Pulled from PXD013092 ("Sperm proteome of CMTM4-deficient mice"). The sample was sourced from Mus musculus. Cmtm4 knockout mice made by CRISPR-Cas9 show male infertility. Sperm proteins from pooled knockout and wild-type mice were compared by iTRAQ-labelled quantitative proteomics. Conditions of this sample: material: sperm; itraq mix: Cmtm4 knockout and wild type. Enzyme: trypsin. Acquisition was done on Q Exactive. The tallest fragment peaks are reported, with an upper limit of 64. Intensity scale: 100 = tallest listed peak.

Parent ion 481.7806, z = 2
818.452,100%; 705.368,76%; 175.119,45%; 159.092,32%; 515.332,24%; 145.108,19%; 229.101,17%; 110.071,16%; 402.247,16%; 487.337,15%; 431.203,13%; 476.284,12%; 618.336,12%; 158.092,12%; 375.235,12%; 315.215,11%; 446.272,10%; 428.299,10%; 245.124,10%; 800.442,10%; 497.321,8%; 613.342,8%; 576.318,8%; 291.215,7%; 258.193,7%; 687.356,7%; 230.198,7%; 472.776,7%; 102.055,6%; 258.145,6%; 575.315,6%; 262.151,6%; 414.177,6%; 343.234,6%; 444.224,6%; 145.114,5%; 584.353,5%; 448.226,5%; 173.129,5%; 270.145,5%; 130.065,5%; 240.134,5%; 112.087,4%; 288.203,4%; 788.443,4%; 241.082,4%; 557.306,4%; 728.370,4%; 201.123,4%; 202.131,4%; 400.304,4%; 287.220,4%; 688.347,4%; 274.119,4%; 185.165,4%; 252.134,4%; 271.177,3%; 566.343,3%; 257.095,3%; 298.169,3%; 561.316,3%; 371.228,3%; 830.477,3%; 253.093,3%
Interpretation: [+144.1021]-LSGLWSR
Match probability: 0.99
Modifications: an iTRAQ 4-plex tag on the N-terminus; Chemical formula: C41[13C]3H71N12[15N]O11; Source protein: Torsin-1A-interacting protein 2 (Tor1aip2, Q8BYU6); Residues: 475-481; Organism: Mus musculus; Residues the ladder does not order: none
What each peak is: 112.087 = imm R-NH3, 145.108 = intact tag, 158.092 = y1-NH3, 159.092 = imm W, 175.119 = y1, 230.198 = a1, 240.134 = int. SGL-H2O, 245.124 = y2-NH3, 258.145 = int. SGL, 258.193 = b1, 262.151 = y2, 274.119 = int. WS, 402.247 = b3, 431.203 = y3-NH3, 444.224 = int. SGLW, 448.226 = y3, 472.776 = precursor-H2O^2, 487.337 = a4, 497.321 = b4-H2O, 515.332 = b4, 561.316 = y4, 618.336 = y5, 687.356 = y6-H2O, 688.347 = y6-NH3, 705.368 = y6, 788.443 = b6